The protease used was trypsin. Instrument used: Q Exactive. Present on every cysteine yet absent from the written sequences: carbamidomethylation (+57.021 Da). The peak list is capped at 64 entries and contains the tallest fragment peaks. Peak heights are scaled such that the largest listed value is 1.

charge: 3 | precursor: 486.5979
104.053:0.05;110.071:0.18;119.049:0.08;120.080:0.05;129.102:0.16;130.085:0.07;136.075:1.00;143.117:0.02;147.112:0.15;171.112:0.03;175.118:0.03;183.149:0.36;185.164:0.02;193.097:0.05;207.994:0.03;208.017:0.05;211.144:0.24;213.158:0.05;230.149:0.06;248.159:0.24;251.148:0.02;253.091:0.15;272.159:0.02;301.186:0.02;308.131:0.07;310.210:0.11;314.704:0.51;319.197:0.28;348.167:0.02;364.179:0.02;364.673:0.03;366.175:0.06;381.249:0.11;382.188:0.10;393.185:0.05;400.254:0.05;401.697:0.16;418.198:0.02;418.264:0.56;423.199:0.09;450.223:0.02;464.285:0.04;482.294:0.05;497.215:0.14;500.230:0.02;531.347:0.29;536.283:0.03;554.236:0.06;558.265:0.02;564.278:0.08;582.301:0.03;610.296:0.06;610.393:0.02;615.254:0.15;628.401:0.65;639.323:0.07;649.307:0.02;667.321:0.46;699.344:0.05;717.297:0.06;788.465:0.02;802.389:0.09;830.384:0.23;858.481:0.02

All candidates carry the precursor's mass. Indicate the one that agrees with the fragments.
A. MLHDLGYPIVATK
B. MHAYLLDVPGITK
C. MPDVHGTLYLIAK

A. Matches (b and y ions) = 12 for A, 3 for B and 2 for C.

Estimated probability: 99%
Matched peaks: 104.053 (imm(M)) | 110.071 (imm(H)) | 129.102 (y1-H2O) | 130.085 (y1-NH3) | 136.075 (imm(Y)) | 143.117 (internal LG-CO) | 147.112 (y1) | 171.112 (internal LG) | 183.149 (internal PI-CO) | 185.164 (internal IV-CO) | 211.144 (internal PI) | 213.158 (internal IV) | 230.149 (y2-H2O) | 248.159 (y2) | 251.148 (internal LH) | 253.091 (internal HD) | 272.159 (internal VAT) | 301.186 (y3-H2O) | 310.210 (internal PIV) | 314.704 (y6++) | 319.197 (y3) | 364.179 (b3-H2O) | 366.175 (internal LHD) | 381.249 (internal PIVA) | 382.188 (b3) | 400.254 (y4-H2O) | 418.264 (y4) | 423.199 (internal HDLG) | 482.294 (internal PIVAT) | 497.215 (b4) | 531.347 (y5) | 582.301 (a5) | 610.296 (b5) | 610.393 (y6-H2O) | 628.401 (y6) | 639.323 (a6) | 649.307 (b6-H2O) | 667.321 (b6) | 802.389 (a7) | 830.384 (b7)